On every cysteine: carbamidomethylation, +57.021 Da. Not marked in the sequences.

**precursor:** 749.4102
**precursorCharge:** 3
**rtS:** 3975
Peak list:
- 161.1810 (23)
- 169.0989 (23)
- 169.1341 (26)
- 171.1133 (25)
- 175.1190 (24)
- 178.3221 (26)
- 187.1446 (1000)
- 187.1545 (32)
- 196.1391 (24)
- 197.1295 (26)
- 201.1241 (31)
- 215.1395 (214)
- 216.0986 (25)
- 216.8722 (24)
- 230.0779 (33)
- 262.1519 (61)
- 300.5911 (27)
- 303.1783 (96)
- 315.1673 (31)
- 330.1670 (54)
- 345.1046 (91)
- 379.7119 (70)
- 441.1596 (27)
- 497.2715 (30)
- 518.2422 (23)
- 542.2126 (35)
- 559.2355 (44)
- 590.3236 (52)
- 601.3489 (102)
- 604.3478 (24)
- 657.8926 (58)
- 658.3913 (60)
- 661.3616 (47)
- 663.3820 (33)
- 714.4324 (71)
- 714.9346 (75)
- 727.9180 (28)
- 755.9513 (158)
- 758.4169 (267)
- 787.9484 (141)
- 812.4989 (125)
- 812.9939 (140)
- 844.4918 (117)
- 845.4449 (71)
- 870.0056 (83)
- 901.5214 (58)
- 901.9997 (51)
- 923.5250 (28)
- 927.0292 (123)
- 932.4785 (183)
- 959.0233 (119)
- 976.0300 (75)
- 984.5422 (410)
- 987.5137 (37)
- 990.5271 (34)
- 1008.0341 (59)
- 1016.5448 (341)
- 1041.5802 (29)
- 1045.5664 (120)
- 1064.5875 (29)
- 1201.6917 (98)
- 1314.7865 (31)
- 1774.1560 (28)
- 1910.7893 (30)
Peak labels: no ion series assigned
Possible peptides: no confident match
Neutral mass: 2245.209 Da

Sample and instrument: Digestion: trypsin. Setup: Q Exactive HF, HCD.